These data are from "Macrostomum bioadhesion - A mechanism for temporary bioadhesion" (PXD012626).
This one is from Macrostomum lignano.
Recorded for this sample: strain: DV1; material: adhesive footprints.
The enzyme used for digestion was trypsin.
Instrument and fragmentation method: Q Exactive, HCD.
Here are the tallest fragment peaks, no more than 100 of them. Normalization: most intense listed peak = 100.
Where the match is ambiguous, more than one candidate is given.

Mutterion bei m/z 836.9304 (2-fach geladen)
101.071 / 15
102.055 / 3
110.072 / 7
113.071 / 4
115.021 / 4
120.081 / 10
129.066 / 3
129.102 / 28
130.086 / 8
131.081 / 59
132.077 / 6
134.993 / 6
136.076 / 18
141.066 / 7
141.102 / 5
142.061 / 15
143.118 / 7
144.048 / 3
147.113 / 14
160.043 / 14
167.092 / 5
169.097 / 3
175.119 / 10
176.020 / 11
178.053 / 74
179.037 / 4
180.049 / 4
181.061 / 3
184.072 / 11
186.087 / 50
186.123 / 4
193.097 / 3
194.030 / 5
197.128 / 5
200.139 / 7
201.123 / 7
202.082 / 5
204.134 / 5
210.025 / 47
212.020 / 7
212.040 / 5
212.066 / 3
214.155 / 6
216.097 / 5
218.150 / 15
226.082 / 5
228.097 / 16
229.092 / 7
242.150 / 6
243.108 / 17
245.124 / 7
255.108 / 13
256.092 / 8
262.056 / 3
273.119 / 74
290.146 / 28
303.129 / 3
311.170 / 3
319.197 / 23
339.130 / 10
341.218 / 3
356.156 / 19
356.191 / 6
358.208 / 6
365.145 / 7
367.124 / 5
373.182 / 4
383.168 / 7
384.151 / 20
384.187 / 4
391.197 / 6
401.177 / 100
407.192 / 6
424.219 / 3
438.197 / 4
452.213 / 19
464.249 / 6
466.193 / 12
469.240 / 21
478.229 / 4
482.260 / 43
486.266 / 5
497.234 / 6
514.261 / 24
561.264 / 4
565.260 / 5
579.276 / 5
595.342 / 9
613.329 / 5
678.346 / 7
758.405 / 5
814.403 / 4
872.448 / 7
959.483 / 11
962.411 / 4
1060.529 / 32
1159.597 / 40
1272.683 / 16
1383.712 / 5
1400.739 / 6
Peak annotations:
  101.071 immonium Q
  129.102 y1-H2O
  130.086 y1-NH3
  131.081 a1
  136.076 immonium Y
  147.113 y1
  184.072 SN-H2O internal
  200.139 y2-H2O
  201.123 y2-NH3
  202.082 SN internal
  214.155 QI-CO internal
  218.150 y2
  242.150 QI internal
  243.108 NQ internal
  245.124 a2
  255.108 b2-H2O
  256.092 b2-NH3
  273.119 b2
  303.129 TSN internal
  319.197 y3
  341.218 QIV internal
  356.191 NQI internal
  365.145 SNY internal
  373.182 a3
  383.168 b3-H2O
  384.151 b3-NH3
  391.197 NYI internal
  401.177 b3
  464.249 y4-H2O
  466.193 TSNY internal
  478.229 SNYI internal
  482.260 y4
  486.266 a4
  497.234 b4-NH3
  514.261 b4
  595.342 y5
  613.329 b5
  758.405 y6
  872.448 y7
  959.483 y8
  1060.529 y9
  1159.597 y10
  1272.683 y11
  1383.712 y12-NH3
  1400.739 y12
Plausible peptides:
1. [Carbamidomethyl]-TNQIVTSNYIYTAK (prob. 0.65)
2. none of these (prob. 0.35)
Observed mass: 1671.846 Da